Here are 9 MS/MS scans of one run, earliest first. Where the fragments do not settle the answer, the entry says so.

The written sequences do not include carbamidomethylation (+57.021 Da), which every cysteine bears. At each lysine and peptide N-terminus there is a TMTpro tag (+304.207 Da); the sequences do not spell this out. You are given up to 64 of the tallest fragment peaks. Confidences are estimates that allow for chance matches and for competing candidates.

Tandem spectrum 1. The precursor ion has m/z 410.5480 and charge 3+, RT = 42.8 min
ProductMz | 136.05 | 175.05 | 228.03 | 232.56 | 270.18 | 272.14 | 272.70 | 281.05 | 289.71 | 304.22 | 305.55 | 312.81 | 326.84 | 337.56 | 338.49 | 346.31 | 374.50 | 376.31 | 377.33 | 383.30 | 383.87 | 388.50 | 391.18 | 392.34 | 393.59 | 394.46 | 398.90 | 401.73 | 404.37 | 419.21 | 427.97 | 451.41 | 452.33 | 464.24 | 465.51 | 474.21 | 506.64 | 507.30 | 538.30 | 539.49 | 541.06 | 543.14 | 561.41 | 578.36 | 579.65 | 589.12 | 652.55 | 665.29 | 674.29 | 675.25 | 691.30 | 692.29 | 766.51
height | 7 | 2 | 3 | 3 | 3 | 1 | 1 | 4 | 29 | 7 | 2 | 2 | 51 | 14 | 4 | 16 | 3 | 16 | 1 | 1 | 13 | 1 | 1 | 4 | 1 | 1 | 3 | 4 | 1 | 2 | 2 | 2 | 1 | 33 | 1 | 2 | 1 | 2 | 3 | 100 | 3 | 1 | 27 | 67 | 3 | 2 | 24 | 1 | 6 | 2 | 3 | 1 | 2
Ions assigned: Y immonium at 136.05, y1 at 175.05, y4(2+) at 289.71, y2 at 304.22, b3(2+) at 326.84, y5-H2O(2+) or y5-NH3(2+) at 337.56, y5(2+) at 346.31, b1 at 376.31, b1 13C at 377.33, b4(2+) at 383.87, y6(2+) at 427.97, y3 at 464.24, b2 at 539.49, y4-NH3 at 561.41, y4 at 578.36, b3 at 652.55, y5 at 691.30, y5 13C at 692.29
Proposed peptides:
1. AYLNCER, probability 99%
Modified residues: only the fixed ones
Bonds covered: 6 of 6
From protein: Rod cGMP-specific 3',5'-cyclic phosphodiesterase subunit beta (Pde6b, P23440)
Location: 266-272
Order not shown by the fragments: none

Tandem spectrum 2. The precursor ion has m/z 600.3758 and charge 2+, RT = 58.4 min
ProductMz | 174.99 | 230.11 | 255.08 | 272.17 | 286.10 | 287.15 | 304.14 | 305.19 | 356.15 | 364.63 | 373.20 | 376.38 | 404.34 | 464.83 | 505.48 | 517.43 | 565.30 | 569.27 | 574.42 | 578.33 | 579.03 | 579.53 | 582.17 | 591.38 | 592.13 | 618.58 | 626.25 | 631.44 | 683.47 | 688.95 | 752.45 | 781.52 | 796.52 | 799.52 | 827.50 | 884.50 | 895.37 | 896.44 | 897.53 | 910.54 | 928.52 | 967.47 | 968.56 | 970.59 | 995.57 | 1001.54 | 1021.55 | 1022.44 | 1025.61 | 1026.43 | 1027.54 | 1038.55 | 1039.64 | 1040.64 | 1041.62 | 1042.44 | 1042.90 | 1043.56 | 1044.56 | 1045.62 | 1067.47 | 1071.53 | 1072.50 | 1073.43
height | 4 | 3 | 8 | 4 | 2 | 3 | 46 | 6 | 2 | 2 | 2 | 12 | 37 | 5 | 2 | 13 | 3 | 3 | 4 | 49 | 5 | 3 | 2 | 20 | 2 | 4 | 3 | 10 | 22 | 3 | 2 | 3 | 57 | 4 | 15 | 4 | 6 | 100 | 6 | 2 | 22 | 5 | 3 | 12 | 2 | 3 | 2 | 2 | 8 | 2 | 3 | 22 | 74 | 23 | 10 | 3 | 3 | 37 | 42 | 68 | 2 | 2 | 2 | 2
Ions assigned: y2 at 272.17, y3-NH3 at 356.15, y3 at 373.20, a1 at 376.38, b1 at 404.34, b2 at 517.43, b3 at 574.42, prec-H2O(2+) at 591.38, b4 at 631.44, y7 at 683.47, y8 at 796.52, b6 at 827.50, b7-H2O at 910.54, b7 at 928.52, b8 at 1025.61, b8 13C at 1026.43
Proposed peptides:
1. VIGGPVTPR, probability 99%
Modified residues: only the fixed ones
Bonds covered: 7 of 8
From protein: Retinal rod rhodopsin-sensitive cGMP 3',5'-cyclic phosphodiesterase subunit gamma (Pde6g, P09174)
Location: 16-24
Order not shown by the fragments: P5-V6

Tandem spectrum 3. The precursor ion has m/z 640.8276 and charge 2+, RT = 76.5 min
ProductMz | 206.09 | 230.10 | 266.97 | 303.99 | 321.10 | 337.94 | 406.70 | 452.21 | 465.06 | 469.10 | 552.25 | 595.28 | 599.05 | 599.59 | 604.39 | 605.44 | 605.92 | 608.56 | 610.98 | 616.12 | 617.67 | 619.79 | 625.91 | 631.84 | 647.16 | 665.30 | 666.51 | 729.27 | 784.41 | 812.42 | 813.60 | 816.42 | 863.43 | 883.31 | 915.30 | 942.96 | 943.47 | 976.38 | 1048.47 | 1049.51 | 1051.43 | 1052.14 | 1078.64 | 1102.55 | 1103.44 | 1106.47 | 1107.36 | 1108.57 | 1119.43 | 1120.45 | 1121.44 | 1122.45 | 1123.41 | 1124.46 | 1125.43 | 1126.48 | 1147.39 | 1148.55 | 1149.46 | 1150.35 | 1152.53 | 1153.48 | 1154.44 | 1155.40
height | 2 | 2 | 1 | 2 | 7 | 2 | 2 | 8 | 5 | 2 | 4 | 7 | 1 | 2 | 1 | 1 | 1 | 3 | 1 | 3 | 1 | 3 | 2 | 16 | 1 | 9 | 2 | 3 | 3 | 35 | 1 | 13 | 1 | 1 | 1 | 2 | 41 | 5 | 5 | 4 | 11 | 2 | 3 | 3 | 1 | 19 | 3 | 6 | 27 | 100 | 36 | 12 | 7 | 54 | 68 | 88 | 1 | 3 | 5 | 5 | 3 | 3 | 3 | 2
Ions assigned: y2-NH3 at 321.10, y3-NH3 at 452.21, y3 at 469.10, b2 at 552.25, y4 at 616.12, prec-H2O(2+) at 631.84, b3 at 665.30, y5 at 729.27, a4 at 784.41, b4 at 812.42, b4 13C at 813.60, y6 at 816.42, b5 at 943.47, b6 at 1106.47, b6 13C at 1107.36
Proposed peptides:
1. CSLFMYR, probability 99%
Modified residues: only the fixed ones
Bonds covered: 6 of 6
From protein: Rod cGMP-specific 3',5'-cyclic phosphodiesterase subunit beta (Pde6b, P23440)
Location: 92-98
Order not shown by the fragments: none

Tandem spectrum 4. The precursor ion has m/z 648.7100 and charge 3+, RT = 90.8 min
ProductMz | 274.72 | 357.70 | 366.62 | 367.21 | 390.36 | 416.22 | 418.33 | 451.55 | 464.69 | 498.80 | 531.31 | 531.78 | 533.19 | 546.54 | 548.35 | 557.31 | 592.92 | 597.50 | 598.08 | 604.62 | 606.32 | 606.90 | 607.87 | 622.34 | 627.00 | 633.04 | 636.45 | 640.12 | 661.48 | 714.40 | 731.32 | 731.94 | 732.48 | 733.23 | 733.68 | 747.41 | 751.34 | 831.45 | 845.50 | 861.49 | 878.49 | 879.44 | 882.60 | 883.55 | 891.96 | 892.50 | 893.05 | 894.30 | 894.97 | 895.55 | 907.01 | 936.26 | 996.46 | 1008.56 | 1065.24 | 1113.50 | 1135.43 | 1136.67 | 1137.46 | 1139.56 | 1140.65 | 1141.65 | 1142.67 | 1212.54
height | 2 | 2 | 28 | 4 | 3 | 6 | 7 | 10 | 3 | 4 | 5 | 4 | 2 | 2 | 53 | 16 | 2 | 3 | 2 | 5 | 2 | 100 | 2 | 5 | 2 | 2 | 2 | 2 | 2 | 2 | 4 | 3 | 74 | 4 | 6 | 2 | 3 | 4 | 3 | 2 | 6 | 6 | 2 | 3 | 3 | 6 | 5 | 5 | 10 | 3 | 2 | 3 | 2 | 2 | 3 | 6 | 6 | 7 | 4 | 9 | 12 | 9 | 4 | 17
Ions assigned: y4(2+) or b4(2+) at 366.62, b1 at 418.33, y1 at 451.55, y7(2+) at 533.19, y2 at 548.35, b7(2+) at 557.31, y8(2+) or b8(2+) at 606.90, y4 or b4 at 732.48, b11(2+) at 747.41, y5 at 831.45, b7 at 1113.50, y8 or b8 at 1212.54
Proposed peptides:
1. ILNSFSM(ox)VPSPK, probability 50%
2. ILNSFSVM(ox)PSPK, probability 25%
These differ by one swap of neighbours.

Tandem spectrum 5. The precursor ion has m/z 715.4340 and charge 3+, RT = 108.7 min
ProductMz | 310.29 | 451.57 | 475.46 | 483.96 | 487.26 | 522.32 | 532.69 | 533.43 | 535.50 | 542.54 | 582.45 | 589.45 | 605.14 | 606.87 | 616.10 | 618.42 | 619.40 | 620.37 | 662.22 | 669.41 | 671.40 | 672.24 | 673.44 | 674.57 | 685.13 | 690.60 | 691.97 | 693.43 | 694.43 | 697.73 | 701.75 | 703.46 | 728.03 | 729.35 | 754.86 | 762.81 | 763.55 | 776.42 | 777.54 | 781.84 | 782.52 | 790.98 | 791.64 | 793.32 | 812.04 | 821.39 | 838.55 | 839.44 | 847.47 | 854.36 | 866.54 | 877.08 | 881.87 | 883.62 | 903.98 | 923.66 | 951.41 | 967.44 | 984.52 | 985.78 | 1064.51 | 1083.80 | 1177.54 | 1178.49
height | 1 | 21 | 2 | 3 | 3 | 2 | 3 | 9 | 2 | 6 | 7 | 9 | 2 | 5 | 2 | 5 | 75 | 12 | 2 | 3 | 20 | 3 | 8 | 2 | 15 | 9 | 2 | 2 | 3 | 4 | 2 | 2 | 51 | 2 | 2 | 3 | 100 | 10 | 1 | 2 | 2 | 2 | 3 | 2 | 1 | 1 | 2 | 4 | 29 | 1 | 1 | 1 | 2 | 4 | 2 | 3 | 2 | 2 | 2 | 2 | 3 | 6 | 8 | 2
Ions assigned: y1 at 451.57, b7-H2O(2+) at 483.96, b8-H2O(2+) at 533.43, b9(2+) at 606.87, y3 at 619.40, y3 13C at 620.37, b10(2+) at 671.40, y4 at 690.60, b11(2+) at 728.03, b12(2+) at 763.55, b14(2+) at 847.47, b6 at 883.62, b8 at 1083.80
Proposed peptides:
1. SAPLPLTVEELAPAK, probability 99%
Modified residues: only the fixed ones
Bonds covered: 7 of 14
From protein: MKIAA0670 protein (Acin1, Q80TU6)
Location: 466-480
Order not shown by the fragments: S1-L6, T7-V8, P13-A14

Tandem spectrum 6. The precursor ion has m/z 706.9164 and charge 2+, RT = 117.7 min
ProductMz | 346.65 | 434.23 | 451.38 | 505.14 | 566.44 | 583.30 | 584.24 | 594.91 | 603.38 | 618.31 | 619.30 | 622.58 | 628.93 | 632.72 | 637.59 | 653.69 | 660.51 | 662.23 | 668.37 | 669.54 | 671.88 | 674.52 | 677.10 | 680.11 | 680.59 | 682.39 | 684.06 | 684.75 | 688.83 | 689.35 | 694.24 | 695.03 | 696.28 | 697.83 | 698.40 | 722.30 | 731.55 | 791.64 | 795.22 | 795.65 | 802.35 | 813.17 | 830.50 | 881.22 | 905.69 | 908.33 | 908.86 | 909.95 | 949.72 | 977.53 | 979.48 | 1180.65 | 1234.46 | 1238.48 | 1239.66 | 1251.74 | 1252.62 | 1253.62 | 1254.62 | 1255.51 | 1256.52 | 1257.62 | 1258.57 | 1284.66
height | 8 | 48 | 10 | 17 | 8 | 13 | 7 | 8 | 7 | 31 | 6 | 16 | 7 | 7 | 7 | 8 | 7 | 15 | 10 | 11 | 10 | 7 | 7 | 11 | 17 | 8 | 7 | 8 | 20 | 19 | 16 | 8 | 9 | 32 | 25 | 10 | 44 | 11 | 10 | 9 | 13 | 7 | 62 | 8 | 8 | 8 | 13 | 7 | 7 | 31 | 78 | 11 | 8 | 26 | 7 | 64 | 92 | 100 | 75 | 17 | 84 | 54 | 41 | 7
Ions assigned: b1 at 434.23, b2 at 505.14, y4 at 583.30, y4 13C at 584.24, b3 at 618.31, b3 13C at 619.30, y5 at 682.39, prec-H2O(2+) at 697.83, b4 at 731.55, b5 at 830.50, y7 at 908.33, b6 at 977.53, y8 at 979.48
Proposed peptides:
1. EALLVFFNR, probability 99%
Modified residues: only the fixed ones
Bonds covered: 6 of 8
From protein: SWI/SNF-related matrix-associated actin-dependent regulator of chromatin subfamily A-like protein 1 (Smarcal1, Q8BJL0)
Location: 654-662
Order not shown by the fragments: F7-R9

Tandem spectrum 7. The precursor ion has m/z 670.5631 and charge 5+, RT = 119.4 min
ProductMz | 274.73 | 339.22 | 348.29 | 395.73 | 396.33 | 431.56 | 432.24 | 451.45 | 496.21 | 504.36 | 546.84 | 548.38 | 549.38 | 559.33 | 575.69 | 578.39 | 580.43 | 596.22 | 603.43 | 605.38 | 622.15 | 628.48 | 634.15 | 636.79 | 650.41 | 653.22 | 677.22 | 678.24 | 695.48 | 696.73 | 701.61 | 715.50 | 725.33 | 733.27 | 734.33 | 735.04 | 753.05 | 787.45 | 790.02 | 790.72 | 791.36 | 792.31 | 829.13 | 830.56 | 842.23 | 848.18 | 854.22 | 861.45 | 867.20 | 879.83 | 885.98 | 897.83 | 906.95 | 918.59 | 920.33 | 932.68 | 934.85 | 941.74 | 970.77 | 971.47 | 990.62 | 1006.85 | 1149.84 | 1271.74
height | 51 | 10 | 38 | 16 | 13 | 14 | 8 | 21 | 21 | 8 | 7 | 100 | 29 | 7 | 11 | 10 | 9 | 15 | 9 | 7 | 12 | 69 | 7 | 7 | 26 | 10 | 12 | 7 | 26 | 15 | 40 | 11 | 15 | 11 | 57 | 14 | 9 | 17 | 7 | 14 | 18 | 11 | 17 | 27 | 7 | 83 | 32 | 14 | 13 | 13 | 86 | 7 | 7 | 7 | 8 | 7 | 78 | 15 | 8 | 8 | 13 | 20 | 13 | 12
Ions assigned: y2(2+) at 274.73, y3(2+) at 348.29, y1 at 451.45, y2 at 548.38, y2 13C at 549.38, b2 at 578.39, y11(3+) at 634.15, y3 at 695.48, b10(2+) or y10-H2O(2+) at 725.33, y10(2+) at 734.33, y15(3+) at 787.45, y17(3+) at 854.22, b5 at 861.45, b11-H2O(2+) at 932.68, b11(2+) or y11-H2O(2+) at 941.74, b6 at 990.62, b15(2+) at 1149.84
Proposed peptides:
1. LCVIAECGELKEGDDWGIFPK, probability 99%
Modified residues: only the fixed ones
Bonds covered: 10 of 20
From protein: Peptidyl-prolyl cis-trans isomerase D (Ppid, Q9CR16)
Location: 175-195
Order not shown by the fragments: L1-C2, V3-I4, C7-L10, E12-D15, W16-I18

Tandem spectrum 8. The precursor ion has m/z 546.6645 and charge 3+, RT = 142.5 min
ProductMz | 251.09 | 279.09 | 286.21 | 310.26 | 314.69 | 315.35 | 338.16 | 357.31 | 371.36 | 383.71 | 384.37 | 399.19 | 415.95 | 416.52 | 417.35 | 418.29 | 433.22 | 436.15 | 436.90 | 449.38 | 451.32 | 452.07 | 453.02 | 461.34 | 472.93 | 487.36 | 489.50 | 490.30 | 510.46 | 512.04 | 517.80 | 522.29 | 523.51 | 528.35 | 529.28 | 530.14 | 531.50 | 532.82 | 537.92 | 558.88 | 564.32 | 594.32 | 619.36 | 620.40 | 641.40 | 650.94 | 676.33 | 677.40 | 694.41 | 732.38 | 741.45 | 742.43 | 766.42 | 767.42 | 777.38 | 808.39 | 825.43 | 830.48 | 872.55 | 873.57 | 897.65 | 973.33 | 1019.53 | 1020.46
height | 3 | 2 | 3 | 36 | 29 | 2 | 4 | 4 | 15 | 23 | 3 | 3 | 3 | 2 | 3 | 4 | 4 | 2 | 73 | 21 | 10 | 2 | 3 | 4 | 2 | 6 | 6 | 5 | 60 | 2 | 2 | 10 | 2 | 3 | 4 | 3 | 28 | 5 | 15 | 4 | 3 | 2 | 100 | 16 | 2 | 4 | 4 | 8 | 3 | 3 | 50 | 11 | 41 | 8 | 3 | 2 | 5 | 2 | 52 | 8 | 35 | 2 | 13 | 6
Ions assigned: y5(2+) at 310.26, b3(2+) at 314.69, y2 at 338.16, b4(2+) at 371.36, y6(2+) at 383.71, b1 at 418.29, y3-H2O at 433.22, b5(2+) at 436.90, y7(2+) at 449.38, y3 at 451.32, b6(2+) at 510.46, y4 at 522.29, b2 at 531.50, b7(2+) at 558.88, y5 at 619.36, y5 13C at 620.40, b9(2+) at 650.94, b4 at 741.45, b4 13C at 742.43, y6 at 766.42, y6 13C at 767.42, b5 at 872.55, b5 13C at 873.57, y7 at 897.65, b6 at 1019.53, b6 13C at 1020.46
Proposed peptides:
1. ILPIMFPALYR, probability 99%
Modified residues: only the fixed ones
Bonds covered: 9 of 10
From protein: Serine/threonine-protein phosphatase 2A 56 kDa regulatory subunit (Ppp2r5d, Q7TNL5)
Location: 435-445
Order not shown by the fragments: Y10-R11

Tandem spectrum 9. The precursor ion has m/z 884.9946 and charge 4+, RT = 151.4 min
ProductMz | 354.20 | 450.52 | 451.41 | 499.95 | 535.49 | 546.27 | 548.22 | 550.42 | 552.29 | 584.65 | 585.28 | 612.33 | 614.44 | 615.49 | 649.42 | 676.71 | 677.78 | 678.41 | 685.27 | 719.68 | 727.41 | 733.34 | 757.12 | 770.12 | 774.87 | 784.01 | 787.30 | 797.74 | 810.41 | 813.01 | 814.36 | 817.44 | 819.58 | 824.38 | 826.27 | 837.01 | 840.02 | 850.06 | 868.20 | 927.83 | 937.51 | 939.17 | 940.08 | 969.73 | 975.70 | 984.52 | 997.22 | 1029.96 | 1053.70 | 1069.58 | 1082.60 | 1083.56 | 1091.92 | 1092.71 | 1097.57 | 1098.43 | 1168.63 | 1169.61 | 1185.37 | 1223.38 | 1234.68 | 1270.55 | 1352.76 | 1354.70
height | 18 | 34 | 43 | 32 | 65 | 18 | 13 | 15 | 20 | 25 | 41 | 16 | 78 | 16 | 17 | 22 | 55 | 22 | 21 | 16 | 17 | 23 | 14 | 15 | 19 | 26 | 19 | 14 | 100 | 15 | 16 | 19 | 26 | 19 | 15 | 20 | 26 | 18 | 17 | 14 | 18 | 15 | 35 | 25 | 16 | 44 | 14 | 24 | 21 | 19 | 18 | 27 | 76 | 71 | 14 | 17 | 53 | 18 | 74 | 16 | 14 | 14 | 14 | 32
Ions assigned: y1 at 451.41, b6(2+) at 499.95, b7(2+) at 535.49, b2 at 546.27, y2 at 614.44, y3 at 685.27, y4 at 814.36, b15(2+) at 997.22, b7 at 1069.58, y17(2+) at 1091.92, b17(2+) or y7-H2O at 1097.57, b8 at 1168.63, b8 13C at 1169.61, y18(2+) at 1185.37, y19(2+) at 1234.68, y20(2+) at 1270.55, b9 at 1354.70
Proposed peptides:
1. IQPQQVAVWPTLVDINSLDSLTEAYK, probability 90%
Modified residues: only the fixed ones
Bonds covered: 10 of 25
Order not shown by the fragments: I1-Q2, P3-V6, P10-I15, N16-T22

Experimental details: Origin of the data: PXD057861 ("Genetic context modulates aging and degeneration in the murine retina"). Sample species: Mus musculus. Proteomics part of a multi-omics study of retinal aging across nine genetically diverse mouse strains (C57BL/6J, 129S1/SvImJ, NZO/HlLtJ, WSB/EiJ, CAST/EiJ, PWK/PhJ, NOD/ShiLtJ, A/J, BALB/cJ) at 4, 12 and 18+ months in both sexes. Retinal samples were randomized into TMTpro 16-plex multiplexes with a pooled carrier channel, so each run mixes strains and ages. Sample details: material: retina; mixed conditions: nine mouse strains at 4, 12 and 18 months, both sexes, plus pooled carrier channel. Proteins were subjected to digestion with trypsin. Instrument: Orbitrap Eclipse, CID. Fragment m/z values are accurate only to about 0.5.